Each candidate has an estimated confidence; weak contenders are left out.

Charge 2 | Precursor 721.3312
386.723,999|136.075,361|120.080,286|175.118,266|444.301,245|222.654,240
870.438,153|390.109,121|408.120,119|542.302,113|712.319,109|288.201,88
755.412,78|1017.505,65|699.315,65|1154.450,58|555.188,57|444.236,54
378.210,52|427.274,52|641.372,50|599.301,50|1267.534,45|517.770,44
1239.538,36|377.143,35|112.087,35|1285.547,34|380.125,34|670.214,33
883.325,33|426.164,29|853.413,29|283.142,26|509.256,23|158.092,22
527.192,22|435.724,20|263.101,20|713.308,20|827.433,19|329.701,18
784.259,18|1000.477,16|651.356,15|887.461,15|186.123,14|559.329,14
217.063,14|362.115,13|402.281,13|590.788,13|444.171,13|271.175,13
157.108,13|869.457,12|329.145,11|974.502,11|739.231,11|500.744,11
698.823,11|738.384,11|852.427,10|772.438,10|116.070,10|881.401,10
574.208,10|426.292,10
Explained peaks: {"175.118": "y1", "288.201": "y2", "444.301": "y3", "559.329": "y4", "329.701": "y5++", "772.438": "y6", "386.723": "y6++", "887.461": "y7", "444.236": "y7++", "517.770": "y8++", "599.301": "y9++", "408.120": "b3", "555.188": "b4", "670.214": "b5", "784.259": "b6", "883.325": "b7", "1154.450": "b9", "1267.534": "b10", "157.108": "y1-H2O", "158.092": "y1-NH3", "271.175": "y2-NH3", "426.292": "y3-H2O", "427.274": "y3-NH3", "542.302": "y4-NH3", "641.372": "y5-NH3", "755.412": "y6-NH3", "378.210": "y6-NH3++", "869.457": "y7-H2O", "870.438": "y7-NH3", "435.724": "y7-NH3++", "1017.505": "y8-NH3", "509.256": "y8-NH3++", "590.788": "y9-NH3++", "390.109": "b3-H2O", "217.063": "a2", "380.125": "a3", "527.192": "a4", "1239.538": "a10", "712.319": "prec-H2O++", "263.101": "internal FD", "329.145": "internal DNV", "377.143": "internal FDN", "426.164": "internal YFD", "444.171": "internal DNVD", "112.087": "R-NH3 immonium", "120.080": "F immonium", "136.075": "Y immonium"}
Putative peptide: C(pyrocam)TYFDNVDRLR
Estimated probability: 0.75

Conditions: Species: Arabidopsis thaliana. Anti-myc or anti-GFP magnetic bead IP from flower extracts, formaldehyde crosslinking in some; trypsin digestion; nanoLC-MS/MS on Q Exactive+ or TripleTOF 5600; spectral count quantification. The digestion used trypsin.